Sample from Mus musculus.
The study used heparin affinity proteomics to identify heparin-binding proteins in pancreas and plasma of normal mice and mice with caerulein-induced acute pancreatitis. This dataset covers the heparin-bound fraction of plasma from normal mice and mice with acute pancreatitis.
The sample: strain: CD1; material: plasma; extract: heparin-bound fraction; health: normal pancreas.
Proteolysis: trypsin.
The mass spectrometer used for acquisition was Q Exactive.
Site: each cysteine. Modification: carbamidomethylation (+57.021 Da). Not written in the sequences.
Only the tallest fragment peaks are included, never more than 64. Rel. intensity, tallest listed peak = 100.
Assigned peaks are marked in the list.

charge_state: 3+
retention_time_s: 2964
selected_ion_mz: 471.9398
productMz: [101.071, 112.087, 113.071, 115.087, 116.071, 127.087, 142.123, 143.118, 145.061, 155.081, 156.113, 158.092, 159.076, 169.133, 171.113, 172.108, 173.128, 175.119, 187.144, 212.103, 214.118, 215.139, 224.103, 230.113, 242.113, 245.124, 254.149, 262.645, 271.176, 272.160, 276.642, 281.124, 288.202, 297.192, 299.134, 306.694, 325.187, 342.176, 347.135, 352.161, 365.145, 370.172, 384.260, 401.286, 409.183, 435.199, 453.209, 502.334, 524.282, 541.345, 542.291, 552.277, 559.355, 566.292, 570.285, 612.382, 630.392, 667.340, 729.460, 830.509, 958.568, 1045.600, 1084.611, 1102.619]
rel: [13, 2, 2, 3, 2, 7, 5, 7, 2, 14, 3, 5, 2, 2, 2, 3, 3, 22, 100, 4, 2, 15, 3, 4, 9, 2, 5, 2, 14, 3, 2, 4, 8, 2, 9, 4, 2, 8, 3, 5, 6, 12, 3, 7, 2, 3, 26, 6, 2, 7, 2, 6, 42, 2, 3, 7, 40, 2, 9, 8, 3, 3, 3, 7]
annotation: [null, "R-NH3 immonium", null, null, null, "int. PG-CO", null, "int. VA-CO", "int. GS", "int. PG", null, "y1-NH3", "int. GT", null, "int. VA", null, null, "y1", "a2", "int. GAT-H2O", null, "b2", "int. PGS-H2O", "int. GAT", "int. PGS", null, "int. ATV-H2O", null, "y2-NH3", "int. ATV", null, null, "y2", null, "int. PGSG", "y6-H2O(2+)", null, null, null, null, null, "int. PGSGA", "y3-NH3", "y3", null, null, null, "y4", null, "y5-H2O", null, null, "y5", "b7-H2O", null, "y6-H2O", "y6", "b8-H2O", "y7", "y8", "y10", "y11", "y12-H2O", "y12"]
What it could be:
- TLPGSGATVAGTLLR, probability 99%
Modified residues: none
Elemental formula: C61H108N18O20
Theoretical neutral mass: 1412.7987 Da
Mass error: -0.8 ppm
Intensity explained: 77%
Bond coverage: 12 of 14
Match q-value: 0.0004
Source protein: Coagulation factor V (F5, O88783)
Protein's organism: Mus musculus
Neutral mass: 1412.798 Da
Order not fixed by the main ion series: T1-L2, G6-A7